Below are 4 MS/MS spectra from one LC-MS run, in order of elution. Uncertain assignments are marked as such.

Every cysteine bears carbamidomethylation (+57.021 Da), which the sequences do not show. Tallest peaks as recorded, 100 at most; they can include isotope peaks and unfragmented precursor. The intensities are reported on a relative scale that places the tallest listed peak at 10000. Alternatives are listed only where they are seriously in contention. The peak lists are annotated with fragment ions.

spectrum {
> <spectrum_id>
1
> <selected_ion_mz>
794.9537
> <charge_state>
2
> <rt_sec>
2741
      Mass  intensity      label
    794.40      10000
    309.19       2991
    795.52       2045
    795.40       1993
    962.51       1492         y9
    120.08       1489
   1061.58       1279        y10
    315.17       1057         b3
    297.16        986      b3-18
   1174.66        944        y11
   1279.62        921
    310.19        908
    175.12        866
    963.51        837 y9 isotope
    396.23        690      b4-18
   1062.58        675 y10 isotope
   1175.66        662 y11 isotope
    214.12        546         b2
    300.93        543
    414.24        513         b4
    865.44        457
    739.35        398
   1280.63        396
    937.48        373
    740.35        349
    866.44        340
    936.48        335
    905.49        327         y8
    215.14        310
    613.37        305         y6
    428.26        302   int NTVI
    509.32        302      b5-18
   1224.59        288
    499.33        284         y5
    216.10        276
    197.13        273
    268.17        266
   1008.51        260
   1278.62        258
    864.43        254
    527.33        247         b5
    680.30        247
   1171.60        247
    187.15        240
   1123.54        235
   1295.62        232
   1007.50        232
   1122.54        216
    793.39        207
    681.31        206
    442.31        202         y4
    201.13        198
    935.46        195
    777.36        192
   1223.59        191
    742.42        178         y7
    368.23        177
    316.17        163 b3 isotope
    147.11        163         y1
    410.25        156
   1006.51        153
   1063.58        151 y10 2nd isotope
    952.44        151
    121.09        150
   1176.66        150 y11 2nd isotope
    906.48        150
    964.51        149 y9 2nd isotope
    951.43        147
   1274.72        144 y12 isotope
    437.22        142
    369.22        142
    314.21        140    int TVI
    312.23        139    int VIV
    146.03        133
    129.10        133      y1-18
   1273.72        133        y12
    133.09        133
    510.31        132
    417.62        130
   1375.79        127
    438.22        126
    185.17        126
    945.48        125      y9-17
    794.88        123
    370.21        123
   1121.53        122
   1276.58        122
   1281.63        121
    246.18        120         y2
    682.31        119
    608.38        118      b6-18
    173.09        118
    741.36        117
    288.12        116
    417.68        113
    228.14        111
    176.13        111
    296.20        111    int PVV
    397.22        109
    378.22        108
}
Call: VNTVIVGYENGPVVK as its M+1 isotope (99%)
Chemical formula: C72H118N18O22 | Calculated monoisotopic mass: 1586.8668 Da | Residues the ladder does not order: V1-N2, P12-V13

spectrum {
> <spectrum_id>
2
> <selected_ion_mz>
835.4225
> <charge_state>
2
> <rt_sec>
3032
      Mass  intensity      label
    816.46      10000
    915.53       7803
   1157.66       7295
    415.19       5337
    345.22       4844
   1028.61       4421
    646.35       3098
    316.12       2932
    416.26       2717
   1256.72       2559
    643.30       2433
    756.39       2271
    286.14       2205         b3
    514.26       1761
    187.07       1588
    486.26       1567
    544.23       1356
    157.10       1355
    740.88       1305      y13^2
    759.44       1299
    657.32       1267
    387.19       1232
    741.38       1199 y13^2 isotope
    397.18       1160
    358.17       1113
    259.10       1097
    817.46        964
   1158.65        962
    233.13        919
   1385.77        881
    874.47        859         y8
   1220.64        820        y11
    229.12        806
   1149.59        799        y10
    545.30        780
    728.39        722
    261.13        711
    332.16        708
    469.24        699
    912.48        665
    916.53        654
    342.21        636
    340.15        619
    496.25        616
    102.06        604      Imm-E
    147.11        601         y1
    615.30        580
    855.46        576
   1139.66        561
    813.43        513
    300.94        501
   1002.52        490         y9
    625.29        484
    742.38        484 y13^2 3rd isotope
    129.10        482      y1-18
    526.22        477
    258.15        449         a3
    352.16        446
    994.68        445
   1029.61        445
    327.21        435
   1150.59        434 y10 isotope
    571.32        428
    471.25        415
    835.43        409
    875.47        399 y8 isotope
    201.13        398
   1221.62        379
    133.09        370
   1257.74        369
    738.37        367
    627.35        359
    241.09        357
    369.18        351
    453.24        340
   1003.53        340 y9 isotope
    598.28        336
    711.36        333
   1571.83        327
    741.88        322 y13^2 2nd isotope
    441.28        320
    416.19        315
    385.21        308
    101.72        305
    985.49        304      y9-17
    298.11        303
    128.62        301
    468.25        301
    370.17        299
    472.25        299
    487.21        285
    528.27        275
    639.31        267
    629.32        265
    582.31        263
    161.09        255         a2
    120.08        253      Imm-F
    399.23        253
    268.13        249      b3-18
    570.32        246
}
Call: TSPYAFQGLEEEGLK as its M+1 isotope (90%)
Chemical formula: C75H113N17O26 | Calculated monoisotopic mass: 1667.8043 Da | Residues the ladder does not order: T1-S2, G8-L14

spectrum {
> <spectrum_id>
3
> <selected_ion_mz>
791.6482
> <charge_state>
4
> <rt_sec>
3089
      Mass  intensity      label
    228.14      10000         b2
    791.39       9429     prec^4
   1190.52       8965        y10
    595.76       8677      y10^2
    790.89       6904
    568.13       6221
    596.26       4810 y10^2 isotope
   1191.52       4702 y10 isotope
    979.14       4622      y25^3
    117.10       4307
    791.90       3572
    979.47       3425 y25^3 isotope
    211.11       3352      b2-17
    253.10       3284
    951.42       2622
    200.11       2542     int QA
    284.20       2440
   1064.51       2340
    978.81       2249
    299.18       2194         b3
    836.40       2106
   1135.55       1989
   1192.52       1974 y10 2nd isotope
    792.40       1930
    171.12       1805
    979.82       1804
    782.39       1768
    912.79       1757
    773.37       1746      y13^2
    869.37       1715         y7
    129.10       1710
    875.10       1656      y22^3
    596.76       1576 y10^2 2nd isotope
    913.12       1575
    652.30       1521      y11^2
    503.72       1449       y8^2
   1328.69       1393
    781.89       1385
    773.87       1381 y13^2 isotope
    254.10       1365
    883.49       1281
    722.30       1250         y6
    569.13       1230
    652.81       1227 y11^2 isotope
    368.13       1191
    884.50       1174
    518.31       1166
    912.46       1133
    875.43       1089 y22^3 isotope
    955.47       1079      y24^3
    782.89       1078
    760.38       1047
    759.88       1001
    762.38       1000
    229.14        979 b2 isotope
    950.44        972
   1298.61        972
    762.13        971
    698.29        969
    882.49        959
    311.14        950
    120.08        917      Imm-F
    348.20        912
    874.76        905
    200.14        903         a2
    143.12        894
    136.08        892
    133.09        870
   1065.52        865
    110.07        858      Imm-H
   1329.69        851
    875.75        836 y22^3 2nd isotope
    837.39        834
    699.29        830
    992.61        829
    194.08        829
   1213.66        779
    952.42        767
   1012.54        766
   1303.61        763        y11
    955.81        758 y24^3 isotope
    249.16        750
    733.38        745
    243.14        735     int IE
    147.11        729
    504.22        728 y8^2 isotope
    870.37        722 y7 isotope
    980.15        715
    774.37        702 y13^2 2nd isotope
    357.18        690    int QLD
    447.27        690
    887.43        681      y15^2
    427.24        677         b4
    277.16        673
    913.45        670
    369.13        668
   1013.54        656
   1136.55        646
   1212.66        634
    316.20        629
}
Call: VQAQLDQTTEKFN(deam)IEIIPSHFNGECSR as its M+1 isotope (65%); else VQAQLDQTTEKFNIEIIPSHFNGECSR as its M+2 isotope (15%); else VQAQLDQ(deam)TTEKFNIEIIPSHFNGECSR as its M+1 isotope (10%)

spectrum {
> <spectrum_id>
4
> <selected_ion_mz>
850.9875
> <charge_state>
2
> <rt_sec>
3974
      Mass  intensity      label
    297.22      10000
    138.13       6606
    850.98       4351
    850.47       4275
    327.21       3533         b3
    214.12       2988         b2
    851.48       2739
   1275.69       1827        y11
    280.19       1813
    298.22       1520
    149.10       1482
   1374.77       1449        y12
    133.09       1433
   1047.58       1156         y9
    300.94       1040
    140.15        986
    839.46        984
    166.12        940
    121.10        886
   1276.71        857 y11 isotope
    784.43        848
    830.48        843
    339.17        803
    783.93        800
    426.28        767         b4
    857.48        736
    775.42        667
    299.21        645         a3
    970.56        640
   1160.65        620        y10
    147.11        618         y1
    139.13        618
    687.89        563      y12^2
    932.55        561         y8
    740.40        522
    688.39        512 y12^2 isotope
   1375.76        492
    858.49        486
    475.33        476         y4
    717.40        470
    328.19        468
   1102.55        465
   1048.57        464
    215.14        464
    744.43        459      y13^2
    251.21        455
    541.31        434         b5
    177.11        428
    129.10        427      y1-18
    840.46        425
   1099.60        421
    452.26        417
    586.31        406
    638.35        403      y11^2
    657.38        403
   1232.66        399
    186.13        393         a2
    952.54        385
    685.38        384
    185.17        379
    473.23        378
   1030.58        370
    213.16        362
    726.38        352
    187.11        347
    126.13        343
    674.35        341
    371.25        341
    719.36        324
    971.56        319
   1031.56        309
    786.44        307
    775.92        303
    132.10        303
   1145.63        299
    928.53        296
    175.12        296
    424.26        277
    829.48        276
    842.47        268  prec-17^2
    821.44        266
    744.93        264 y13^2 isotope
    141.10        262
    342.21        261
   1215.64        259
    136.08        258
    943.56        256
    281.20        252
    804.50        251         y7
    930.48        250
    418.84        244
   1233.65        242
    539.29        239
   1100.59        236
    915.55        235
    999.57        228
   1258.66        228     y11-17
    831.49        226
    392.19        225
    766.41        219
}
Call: (carb)-GIIVDIDQTVESIKK (85%); else anything else (15%)
Chemical formula: C74H129N19O26 | Calculated monoisotopic mass: 1699.9356 Da | Residues the ladder does not order: G1-I2, T9-E11, S12-K14

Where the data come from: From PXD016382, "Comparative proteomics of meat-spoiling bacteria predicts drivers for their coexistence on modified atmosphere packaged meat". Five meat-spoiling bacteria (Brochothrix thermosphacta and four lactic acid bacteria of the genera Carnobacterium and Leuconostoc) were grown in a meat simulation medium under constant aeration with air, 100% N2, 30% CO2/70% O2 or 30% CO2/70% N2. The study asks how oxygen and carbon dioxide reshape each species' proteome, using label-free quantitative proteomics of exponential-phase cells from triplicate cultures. Sample conditions: material: bacterial cells; medium: meat simulation medium; time: exponential growth phase. enzyme=trypsin. MS instrument: Q Exactive HF-X | fragmentation: HCD.